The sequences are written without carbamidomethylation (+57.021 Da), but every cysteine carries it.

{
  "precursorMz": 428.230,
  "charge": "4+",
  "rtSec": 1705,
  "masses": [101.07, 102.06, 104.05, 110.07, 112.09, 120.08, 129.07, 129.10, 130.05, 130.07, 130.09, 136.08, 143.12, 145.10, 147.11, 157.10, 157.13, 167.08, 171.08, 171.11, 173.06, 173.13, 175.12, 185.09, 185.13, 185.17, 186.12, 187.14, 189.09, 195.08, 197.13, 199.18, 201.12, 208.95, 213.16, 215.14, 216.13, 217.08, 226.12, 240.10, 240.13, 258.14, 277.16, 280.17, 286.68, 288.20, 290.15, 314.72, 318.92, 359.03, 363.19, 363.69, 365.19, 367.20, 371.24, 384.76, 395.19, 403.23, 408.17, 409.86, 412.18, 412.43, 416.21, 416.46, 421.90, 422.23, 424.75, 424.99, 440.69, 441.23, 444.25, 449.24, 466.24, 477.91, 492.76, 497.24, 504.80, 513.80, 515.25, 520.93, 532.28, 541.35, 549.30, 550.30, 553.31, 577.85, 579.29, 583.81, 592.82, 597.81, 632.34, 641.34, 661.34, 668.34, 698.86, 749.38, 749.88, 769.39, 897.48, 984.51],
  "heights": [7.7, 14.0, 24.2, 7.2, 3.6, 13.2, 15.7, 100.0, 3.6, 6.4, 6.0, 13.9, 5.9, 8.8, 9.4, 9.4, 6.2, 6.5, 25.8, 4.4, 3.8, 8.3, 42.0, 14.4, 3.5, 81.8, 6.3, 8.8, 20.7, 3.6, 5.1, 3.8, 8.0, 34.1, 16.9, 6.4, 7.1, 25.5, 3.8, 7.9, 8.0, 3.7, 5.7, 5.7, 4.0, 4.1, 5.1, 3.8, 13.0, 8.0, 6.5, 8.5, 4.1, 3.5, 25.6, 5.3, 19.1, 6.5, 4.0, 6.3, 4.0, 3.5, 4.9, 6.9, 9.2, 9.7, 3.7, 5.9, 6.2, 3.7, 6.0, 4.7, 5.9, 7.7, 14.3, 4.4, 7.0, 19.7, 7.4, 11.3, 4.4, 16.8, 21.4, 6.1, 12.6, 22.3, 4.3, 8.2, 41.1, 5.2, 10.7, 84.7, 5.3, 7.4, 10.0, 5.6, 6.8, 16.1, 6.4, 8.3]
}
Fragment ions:
y1 +R 175.12
y4 +SYK 553.31
y4++ 277.16
y5 +D 668.34
y6 +T 769.39
y7 +K 897.48
y7++ 449.24
y8 +S 984.51
y8++ 492.76
y9++ +L 549.30
y10++ +S 592.82
y11++ +P 641.34
y12++ +D 698.86
y12+++ 466.24
y13++ +T 749.38
b2 +VI 213.16
y10-H2O++ 583.81
y11-H2O++ 632.34
a2 185.17
imm R-NH3 112.09
imm Y 136.08
y13++ 13C 749.88
Top candidate: VITDPSLSKTDSYKR
Estimated confidence: fairly confident, 90%
Modified residues: none
Molecular formula: C74H124N20O26
Share of listed intensity explained: 36%
Source protein: Dual E2 ubiquitin-conjugating enzyme/E3 ubiquitin-protein ligase BIRC6 (BIRC6, Q9NR09)
Residues: 4012-4026
Taxon: Homo sapiens
Neutral mass: 1708.891 Da

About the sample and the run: The sample was sourced from Homo sapiens. The sample: strain: K562; material: cytoplasmic fraction; extract: total protein; method: nanoLC-MS/MS Q Exactive Plus, data-dependent. The proteins underwent trypsin digestion. Fragmentation was done with HCD.